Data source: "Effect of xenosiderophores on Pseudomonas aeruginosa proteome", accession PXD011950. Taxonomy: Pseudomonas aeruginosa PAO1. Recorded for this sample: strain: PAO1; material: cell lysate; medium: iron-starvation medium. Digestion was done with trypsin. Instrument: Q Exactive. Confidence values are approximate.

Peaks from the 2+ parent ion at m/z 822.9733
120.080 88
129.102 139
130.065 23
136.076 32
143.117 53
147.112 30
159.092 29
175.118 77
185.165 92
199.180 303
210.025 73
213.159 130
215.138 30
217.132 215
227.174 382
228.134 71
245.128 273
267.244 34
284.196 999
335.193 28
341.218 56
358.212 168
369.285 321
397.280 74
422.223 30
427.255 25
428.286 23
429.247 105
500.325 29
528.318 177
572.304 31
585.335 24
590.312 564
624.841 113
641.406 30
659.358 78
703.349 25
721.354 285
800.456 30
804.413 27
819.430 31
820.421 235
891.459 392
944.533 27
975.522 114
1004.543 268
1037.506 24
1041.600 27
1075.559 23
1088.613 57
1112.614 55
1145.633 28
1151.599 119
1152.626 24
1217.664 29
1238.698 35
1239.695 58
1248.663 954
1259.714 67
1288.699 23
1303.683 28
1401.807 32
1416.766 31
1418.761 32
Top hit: LLGLPFIAVMPASTSK (very strong, 99%)
PTMs: none
Elemental formula: C77H129N17O20S
Theoretical neutral mass: 1643.9321 Da
Precursor mass error: -0.0 ppm
Bonds covered: 11 of 15
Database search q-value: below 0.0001
Protein match: L-cysteine desulfhydrase Cds1 (cds1, Q9I4R3)
Peak labels: b(3) (284.196), y(12) (1248.663), y(6) (590.312), y(9) (891.459), b(2) (227.174), a(4) (369.285), a(2) (199.180), y(7) (721.354), int. PF (245.128), y(10) (1004.543), y(8) (820.421), int. PF-CO (217.132), int. PFIAV (528.318), int. LPF (358.212), y(1)-H2O (129.102), y(12) 2+ (624.841), int. PFIA (429.247), immonium F (120.080), int. PFIAVM (659.358), b(4) (397.280), y(14) (1418.761), y(6)-H2O (572.304), b(6) (641.406), y(1) (147.112), y(4) (422.223), y(3) (335.193), y(7)-H2O (703.349)